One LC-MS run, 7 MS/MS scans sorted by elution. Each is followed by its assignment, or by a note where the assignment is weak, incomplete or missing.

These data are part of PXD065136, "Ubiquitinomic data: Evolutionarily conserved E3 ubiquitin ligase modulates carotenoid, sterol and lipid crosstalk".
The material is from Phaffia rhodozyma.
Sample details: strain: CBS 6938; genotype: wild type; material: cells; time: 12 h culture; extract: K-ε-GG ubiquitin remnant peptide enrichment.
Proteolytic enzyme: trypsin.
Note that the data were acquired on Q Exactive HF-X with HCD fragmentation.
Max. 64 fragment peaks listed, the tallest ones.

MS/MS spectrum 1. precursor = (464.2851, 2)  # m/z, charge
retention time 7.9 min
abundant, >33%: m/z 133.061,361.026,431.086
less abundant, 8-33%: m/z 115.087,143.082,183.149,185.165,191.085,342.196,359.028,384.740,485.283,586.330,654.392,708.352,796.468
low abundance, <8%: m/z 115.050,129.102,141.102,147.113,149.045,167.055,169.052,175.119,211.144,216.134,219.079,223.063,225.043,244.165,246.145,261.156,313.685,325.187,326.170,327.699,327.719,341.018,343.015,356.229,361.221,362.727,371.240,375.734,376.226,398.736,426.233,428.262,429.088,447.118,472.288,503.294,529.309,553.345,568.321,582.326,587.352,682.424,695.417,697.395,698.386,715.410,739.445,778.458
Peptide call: VIQK[GG]TPK
Estimated probability: 85%
Runners-up: something unlisted [15%]
Formula: C41H74N12O12
Fragment assignments: 147.113 y1+ +K, 244.165 y2+ +P, 587.352 y4+ +K[GG]T, 715.410 y5+ +Q, 129.102 y1-H2O+, 697.395 y5-H2O+, 698.386 y5-NH3+, 185.165 a2+

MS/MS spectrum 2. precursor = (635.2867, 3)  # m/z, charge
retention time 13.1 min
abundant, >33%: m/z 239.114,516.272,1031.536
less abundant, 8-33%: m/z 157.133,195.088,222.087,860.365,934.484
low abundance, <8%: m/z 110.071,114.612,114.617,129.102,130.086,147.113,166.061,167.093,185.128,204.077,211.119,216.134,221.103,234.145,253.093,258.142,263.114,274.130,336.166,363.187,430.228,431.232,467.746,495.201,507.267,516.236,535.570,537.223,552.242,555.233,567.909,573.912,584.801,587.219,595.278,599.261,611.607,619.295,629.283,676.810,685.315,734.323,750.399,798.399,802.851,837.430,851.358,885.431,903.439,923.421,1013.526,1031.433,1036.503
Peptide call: ALDHDDRDEK[GG]TMSEK
Estimated probability: 90%
Formula: C75H122N24O32S
Fragment assignments: 147.113 y1+ +K, 363.187 y3+ +SE, 595.278 y5+ +TM, 619.295 y9++, 676.810 y10++ +D, 734.323 y11++ +D, 802.851 y12++ +H, 535.570 y12+++, 860.365 y13++ +D, 573.912 y13+++, 611.607 y14+++ +L, 185.128 b2+ +AL, 552.242 b5+ +DHD, 129.102 y1-H2O+, 130.086 y1-NH3+, 258.142 y2-H2O+, 851.358 y13-H2O++, 157.133 a2+, 629.283 p-H2O+++, 110.071 Imm-H
Another precursor seems to contribute: THPPSGSSTALSK, 2+, precursor 635.33. Ions: 234.145 y2+, 239.114 b2+, 336.166 b3+, 750.399 y8+, 837.430 y9+, 923.421 b10+, 934.484 y10+, 1031.536 y11+, 1036.503 b11+

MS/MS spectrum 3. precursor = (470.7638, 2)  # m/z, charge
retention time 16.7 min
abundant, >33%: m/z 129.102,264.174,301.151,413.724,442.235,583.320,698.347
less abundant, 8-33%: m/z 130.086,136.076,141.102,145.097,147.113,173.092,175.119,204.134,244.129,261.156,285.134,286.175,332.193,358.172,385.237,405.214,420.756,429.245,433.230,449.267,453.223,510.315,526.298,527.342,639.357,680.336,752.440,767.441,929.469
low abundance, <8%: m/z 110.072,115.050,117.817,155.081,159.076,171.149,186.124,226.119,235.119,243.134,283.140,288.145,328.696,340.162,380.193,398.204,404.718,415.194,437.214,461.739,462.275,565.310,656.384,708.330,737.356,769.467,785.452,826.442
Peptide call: TGGTGLHGLK
Estimated probability: 60%
Runners-up: RANSLHGGK isolated at M+1 [5%]; something unlisted [35%]
Fragment assignments for the leading candidate: 147.113 y1+ +K, 159.076 b2+ +TG, 129.102 y1-H2O+, 130.086 y1-NH3+, 110.072 Imm-H

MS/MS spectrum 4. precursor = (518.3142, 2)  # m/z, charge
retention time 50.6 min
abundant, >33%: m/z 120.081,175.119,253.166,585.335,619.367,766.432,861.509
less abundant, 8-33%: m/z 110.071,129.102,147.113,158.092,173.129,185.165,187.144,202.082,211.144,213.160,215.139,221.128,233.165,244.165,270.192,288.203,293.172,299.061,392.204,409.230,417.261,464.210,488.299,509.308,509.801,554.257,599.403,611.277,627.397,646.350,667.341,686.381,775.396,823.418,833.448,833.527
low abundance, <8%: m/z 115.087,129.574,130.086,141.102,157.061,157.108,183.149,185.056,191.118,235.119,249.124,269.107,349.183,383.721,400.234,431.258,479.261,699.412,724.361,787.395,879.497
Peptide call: LRFPLPHR
Estimated probability: 90%
Formula: C49H78N16O9
Fragment assignments: 175.119 y1+ +R, 409.230 y3+ +PH, 619.367 y5+ +PL, 766.432 y6+ +F, 383.721 y6++, 270.192 b2+ +LR, 417.261 b3+ +F, 627.397 b5+ +PL, 861.509 b7+ +PH, 431.258 b7++, 157.108 y1-H2O+, 158.092 y1-NH3+, 392.204 y3-NH3+, 253.166 b2-NH3+, 400.234 b3-NH3+, 599.403 a5+, 509.308 p-H2O++, 509.801 p-NH3++, 183.149 int. PL-CO, 211.144 int. PL, 235.119 int. PH, 110.071 Imm-H, 120.081 Imm-F

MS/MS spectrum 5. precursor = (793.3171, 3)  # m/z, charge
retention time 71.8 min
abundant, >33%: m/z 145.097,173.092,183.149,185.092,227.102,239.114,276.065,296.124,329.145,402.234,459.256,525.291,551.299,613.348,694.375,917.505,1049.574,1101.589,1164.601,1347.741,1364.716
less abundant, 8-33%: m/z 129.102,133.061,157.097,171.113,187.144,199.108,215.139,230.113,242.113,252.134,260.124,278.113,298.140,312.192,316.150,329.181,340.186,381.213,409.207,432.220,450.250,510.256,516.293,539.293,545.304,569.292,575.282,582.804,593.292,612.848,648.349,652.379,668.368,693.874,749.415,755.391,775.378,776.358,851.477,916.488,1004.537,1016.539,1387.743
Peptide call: DC[Carbamidomethyl]LGC[Carbamidomethyl]M[Oxidation]C[Carbamidomethyl]DM[Oxidation]TWEK[GG]LEQR
Estimated probability: 90%
Formula: C93H148N28O35S5
Fragment assignments: 432.220 y3+ +EQR, 545.304 y4+ +L, 916.488 y6+ +EK[GG], 276.065 b2+ +DC[Carbamidomethyl]
Another precursor seems to contribute: TASSPEITGAVSIDPTAQIHPSAK, 3+, precursor 793.41. Ions: 173.092 b2+, 260.124 b3+, 402.234 y4+, 539.293 y5+, 652.379 y6+, 851.477 y8+, 1049.574 y10+, 1164.601 y11+, 1364.716 y13+

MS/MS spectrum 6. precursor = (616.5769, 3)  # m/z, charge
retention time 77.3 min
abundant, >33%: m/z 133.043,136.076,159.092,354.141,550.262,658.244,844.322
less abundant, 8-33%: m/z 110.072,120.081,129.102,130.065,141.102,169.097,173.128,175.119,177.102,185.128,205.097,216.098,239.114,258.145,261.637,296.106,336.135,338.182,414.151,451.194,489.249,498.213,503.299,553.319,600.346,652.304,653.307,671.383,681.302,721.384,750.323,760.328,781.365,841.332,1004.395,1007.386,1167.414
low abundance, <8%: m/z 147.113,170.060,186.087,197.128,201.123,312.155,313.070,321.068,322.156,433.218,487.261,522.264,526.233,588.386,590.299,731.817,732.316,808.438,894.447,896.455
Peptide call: THDPVMC[Carbamidomethyl]YWC[Carbamidomethyl]C[Carbamidomethyl]YR
Estimated probability: 99%
Formula: C79H110N22O22S4
Fragment assignments: 175.119 y1+ +R, 338.182 y2+ +Y, 498.213 y3+ +C[Carbamidomethyl], 658.244 y4+ +C[Carbamidomethyl], 844.322 y5+ +W, 1007.386 y6+ +Y, 1167.414 y7+ +C[Carbamidomethyl], 239.114 b2+ +TH, 354.141 b3+ +D, 451.194 b4+ +P, 550.262 b5+ +V, 681.302 b6+ +M, 841.332 b7+ +C[Carbamidomethyl], 1004.395 b8+ +Y, 414.151 y5-NH3++, 522.264 a5+, 653.307 a6+, 197.128 int. PV, 312.155 int. DPV, 321.068 int. C[Carbamidomethyl]C[Carbamidomethyl], 110.072 Imm-H, 133.043 Imm-C(cam), 136.076 Imm-Y, 159.092 Imm-W

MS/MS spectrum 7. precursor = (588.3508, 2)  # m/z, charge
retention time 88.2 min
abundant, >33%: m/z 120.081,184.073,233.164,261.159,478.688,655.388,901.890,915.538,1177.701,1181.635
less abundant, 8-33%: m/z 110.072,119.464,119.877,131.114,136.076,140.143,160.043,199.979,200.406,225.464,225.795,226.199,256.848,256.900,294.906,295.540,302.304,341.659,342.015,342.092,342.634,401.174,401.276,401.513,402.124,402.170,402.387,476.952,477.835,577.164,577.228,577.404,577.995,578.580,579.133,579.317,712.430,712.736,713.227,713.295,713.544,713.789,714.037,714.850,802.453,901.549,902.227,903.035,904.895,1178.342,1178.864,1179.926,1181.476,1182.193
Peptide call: FILFVGNLPR
Estimated probability: 90%
Formula: C58H90N14O12
Fragment assignments: 655.388 y6+, 802.453 y7+ +F, 915.538 y8+ +L, 261.159 b2+ +FI, 233.164 a2+, 120.081 Imm-F